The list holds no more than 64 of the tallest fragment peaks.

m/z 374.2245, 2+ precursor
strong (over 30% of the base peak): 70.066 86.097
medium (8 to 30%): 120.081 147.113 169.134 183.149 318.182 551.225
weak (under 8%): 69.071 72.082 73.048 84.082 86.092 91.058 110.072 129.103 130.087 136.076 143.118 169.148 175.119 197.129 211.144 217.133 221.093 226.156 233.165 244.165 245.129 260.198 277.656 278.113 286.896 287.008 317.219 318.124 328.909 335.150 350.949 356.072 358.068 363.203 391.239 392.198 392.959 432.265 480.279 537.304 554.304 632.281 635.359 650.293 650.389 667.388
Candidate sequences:
#1 PIGYGIK 90%
Chemical formula: C36H58N8O9 | Precursor mass error: +2.4 ppm | Bonds covered: 6 of 6 | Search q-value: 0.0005 | Precursor neutral mass: 746.434 Da | Termini: one end was not made by the enzyme | Residues whose order the peaks leave open: none
Fragment annotation:
70.066  immonium P
84.082  immonium K-NH3
86.097  immonium L/I
129.103  y1-H2O+
130.087  y1-NH3+
136.076  immonium Y
147.113  y1+
183.149  a2+
211.144  b2+
221.093  int. GY
260.198  y2+
278.113  int. GYG
317.219  y3+
480.279  y4+
537.304  y5+
650.389  y6+

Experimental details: The digesting enzyme was trypsin. Fragmented by HCD.